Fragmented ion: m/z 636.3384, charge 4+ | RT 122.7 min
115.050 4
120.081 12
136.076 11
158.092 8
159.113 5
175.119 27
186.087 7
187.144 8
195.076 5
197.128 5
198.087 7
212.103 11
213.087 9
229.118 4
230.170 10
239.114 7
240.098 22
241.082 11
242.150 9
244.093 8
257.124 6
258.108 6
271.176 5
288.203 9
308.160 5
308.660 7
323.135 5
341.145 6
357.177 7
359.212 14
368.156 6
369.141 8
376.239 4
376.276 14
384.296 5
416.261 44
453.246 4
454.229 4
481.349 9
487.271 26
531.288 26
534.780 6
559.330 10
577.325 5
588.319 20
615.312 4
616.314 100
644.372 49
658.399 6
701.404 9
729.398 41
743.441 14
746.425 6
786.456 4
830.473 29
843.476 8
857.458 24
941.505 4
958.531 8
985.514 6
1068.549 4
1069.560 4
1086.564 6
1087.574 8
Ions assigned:
ion	m/z
y1-NH3	158.092
y1	175.119
internal LD	229.118
cleaved tag	230.170
internal QE-H2O	240.098
internal LQ	242.150
internal DQ	244.093
internal QQ	257.124
internal QE	258.108
y2-NH3	271.176
y2	288.203
internal LDQ	357.177
b1	359.212
y3	416.261
b2	487.271
y4	531.288
a3	588.319
b3	616.314
y5	644.372
a4	701.404
b4	729.398
y6	743.441
y7	830.473
b5	857.458
y8-NH3	941.505
y8	958.531
b6	985.514
b7-H2O	1068.549
y9-H2O	1069.560
b7	1086.564
y9	1087.574
Putative peptide: [+229.1629]-EQELQQTLQQEQSVLDQLR
Conf.: 0.99
Molecular formula: C104[13C]4H181N30[15N]O39
Monoisotopic mass: 2541.3237 Da
Precursor mass error: +0.3 ppm
Share of listed intensity explained: 71%
Bonds covered: 16 of 18
From protein: Plectin (PLEC, Q15149)
Location: 2199-2217

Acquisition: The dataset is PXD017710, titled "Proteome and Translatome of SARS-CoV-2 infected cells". The sample material stems from Homo sapiens. The sample: run type: fraction series; material: cells; fraction: 2. enzyme=trypsin. Instrument: Q Exactive HF; fragmentation: HCD.